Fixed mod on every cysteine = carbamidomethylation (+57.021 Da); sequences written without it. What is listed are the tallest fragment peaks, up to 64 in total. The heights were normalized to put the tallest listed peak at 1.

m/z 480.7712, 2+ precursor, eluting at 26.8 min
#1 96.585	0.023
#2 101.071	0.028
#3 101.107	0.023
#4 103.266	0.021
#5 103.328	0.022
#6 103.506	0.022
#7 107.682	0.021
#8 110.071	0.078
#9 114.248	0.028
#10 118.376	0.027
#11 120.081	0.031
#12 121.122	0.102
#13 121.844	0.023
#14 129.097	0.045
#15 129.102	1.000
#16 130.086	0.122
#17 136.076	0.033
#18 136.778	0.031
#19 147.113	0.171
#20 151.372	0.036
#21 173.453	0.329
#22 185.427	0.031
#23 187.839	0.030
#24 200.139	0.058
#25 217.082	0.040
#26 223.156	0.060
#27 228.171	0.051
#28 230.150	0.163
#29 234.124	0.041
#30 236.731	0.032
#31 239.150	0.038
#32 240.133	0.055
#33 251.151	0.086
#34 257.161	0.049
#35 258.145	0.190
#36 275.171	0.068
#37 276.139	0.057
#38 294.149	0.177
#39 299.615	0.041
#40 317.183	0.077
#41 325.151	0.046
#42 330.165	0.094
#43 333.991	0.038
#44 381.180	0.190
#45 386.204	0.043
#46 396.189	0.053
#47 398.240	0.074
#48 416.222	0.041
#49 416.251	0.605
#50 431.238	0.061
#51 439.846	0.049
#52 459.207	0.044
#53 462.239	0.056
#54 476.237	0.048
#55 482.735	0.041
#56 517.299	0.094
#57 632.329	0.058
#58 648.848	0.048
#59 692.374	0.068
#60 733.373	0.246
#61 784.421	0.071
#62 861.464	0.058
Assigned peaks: 147.11 y1+ +K, 275.17 y2+ +Q, 517.30 y4+ +LE, 632.33 y5+ +D, 733.37 y6+ +T, 861.46 y7+ +K, 431.24 y7++, 228.17 b2+ +VK, 129.10 y1-H2O+, 130.09 y1-NH3+, 257.16 y2-H2O+, 258.15 y2-NH3+, 386.20 y3-H2O+, 330.17 TDL internal, 459.21 TDLE internal, 101.07 imm. Q, 101.11 imm. K
Possible peptides:
1) VKTDLEQK [almost certain, 99%]
Elemental formula: C41H73N11O15; Calculated monoisotopic mass: 959.5288 Da; Precursor error: -1.0 ppm; Explained intensity: 42%; Bonds covered: 6 of 7; Protein: Transcription termination/antitermination protein NusG (nusG, D5RF69); Residues: 22-29

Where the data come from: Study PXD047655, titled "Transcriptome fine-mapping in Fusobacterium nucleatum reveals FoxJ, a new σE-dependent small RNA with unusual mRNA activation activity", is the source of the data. The sample under study is from Fusobacterium nucleatum subsp. nucleatum ATCC 23726. Sample conditions: strain: ATCC 23726; material: cells; genome: NZ_CP028109.1. Peptides were produced with trypsin as the protease. MS2 spectra: HCD, acquired on Orbitrap Fusion.